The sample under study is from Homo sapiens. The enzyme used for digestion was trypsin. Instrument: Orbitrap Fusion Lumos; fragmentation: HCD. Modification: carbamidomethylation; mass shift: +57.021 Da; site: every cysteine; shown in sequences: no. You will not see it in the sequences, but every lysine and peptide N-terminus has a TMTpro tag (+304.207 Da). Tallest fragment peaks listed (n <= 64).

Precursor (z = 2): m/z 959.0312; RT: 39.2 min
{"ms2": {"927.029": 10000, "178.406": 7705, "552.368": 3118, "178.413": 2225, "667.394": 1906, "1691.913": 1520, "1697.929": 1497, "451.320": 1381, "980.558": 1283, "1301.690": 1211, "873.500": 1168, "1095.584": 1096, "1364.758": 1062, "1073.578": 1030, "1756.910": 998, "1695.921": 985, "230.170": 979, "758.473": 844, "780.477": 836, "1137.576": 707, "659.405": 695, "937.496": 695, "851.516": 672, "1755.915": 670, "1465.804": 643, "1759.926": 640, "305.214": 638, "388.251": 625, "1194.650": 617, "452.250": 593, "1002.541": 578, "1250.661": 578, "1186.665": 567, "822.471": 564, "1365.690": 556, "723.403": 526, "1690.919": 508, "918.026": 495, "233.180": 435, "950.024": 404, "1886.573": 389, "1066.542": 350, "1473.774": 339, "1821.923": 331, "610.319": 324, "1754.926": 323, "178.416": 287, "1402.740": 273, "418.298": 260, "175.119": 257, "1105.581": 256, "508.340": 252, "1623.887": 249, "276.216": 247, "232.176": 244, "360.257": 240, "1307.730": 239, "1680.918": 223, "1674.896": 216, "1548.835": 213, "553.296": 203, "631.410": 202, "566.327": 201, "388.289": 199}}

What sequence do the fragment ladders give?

A neutral mass of 1916.048 Da follows from the precursor at m/z 959.0312 with charge 2+.

We read the y series from the C-terminus, starting from water plus a proton (19.018):
y1 451.320: +432.302 = K(+304.21)
y2 552.368: +101.048 = T
y3 667.394: +115.026 = D
y4 780.477: +113.083 = L/I
y5 851.516: +71.039 = A
y6 980.558: +129.042 = E
y7 1095.584: +115.026 = D
y8 1194.650: +99.066 = V
y9 1307.730: +113.080 = L/I
y10 1364.758: +57.028 = G
y11 1465.804: +101.046 = T
Remaining mass between the last y ion and MH+: 451.25 = M(+15.99) with the terminal +304.21

From a start of one proton (1.007), the b ions read from the N-terminal end:
b1 452.250: +451.243 = M(+15.99) with the terminal +304.21
b2 553.296: +101.046 = T
b3 610.319: +57.023 = G
b4 723.403: +113.084 = L/I
b5 822.471: +99.068 = V
b6 937.496: +115.025 = D
b7 1066.542: +129.046 = E
b8 1137.576: +71.034 = A
b9 1250.661: +113.085 = L/I
b10 1365.690: +115.029 = D
From the end of the b ladder to the whole peptide (MH+, less water): 533.35 = possibly K(+304.21) + T

Matched peptide: M(ox)TGLVDEAIDTK. Calculated mass: 1916.042 Da. The steps do not tell L from I, so the letters chosen there are not shown by the ladders.

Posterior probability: 0.99
Assignments:
305.214: tag ion
451.320: y1
452.250: b1
552.368: y2
553.296: b2
610.319: b3
659.405: b4-64
667.394: y3
723.403: b4
758.473: b5-64
780.477: y4
822.471: b5
851.516: y5
873.500: b6-64
927.029: p-64^2
937.496: b6
950.024: p-18^2
980.558: y6
1002.541: b7-64
1066.542: b7
1073.578: b8-64
1095.584: y7
1137.576: b8
1186.665: b9-64
1194.650: y8
1250.661: b9
1301.690: b10-64
1307.730: y9
1364.758: y10
1365.690: b10
1402.740: b11-64
1465.804: y11